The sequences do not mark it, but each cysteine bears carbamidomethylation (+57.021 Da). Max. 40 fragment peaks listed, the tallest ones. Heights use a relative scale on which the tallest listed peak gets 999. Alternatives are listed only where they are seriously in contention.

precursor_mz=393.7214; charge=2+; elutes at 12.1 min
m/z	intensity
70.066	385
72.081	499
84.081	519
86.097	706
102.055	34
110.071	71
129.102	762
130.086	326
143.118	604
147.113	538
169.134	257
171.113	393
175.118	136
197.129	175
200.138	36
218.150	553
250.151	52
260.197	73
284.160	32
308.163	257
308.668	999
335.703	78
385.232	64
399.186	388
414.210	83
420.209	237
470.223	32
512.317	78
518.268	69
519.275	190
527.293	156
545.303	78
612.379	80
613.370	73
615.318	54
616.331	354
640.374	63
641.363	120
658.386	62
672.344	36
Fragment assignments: imm. P 70.066, imm. V 72.081, imm. K-NH3 84.081, y1-H2O 129.102, y1-NH3 130.086, a2 143.118, y1 147.113, internal PV-CO 169.134, b2 171.113, internal PV 197.129, y2-H2O 200.138, y2 218.150, internal PVS 284.160, y6^2 308.668, internal PVSD 399.186, y4 420.209, internal PVSDA 470.223, y5 519.275, y6 616.331
Candidate: VAPVSDAK
Estimated confidence: 99%
Other possibilities: -
Theoretical neutral mass: 785.4283 Da
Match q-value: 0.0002
Neutral mass: 785.428 Da
Order not shown by the fragments: V1-A2, S5-D6

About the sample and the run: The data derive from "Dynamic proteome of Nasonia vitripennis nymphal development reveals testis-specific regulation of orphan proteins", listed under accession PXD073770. The sample comes from Nasonia vitripennis. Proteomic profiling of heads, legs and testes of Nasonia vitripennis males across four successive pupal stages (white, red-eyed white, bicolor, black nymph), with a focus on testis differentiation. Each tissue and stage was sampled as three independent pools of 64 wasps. Proteolysis: trypsin. These spectra were measured on Q Exactive HF.